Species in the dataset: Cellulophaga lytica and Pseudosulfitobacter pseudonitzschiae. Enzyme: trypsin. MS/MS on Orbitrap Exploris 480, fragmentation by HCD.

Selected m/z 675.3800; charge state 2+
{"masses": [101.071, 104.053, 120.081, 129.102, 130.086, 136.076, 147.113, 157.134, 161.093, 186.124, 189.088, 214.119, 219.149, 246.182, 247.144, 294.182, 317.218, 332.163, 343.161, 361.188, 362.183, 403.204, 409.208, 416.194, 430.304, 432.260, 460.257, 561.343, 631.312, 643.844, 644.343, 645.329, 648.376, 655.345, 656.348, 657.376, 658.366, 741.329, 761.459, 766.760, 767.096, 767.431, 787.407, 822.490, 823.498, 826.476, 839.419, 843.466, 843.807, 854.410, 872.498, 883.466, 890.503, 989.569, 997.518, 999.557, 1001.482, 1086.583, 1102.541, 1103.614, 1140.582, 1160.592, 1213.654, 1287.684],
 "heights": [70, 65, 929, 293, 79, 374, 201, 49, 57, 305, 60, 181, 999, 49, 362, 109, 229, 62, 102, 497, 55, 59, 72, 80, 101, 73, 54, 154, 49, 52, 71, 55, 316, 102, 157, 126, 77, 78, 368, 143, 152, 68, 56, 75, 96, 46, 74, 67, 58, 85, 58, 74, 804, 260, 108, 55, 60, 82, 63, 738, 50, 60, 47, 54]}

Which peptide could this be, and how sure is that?
1) FVNVEISMIAVK (prob. 99%)

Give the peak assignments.
y1	147.113
y2	246.182
y3	317.218
y4	430.304
y5	561.343
y6	648.376
y7	761.459
y8	890.503
y9	989.569
y10	1103.614
b2	247.144
b3	361.188
b4	460.257
y1-H2O	129.102
y1-NH3	130.086
y8-H2O	872.498
a2	219.149
a4	432.260
int VN-CO	186.124
int VN	214.119
int ISM	332.163
int NVE	343.161
int SMIA	403.204
imm M	104.053
imm F	120.081

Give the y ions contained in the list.
y1, y2, y3, y4, y5, y6, y7, y8, y9 and y10.

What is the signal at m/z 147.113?
m/z 147.113: y1, the last residue (K), charge 1+.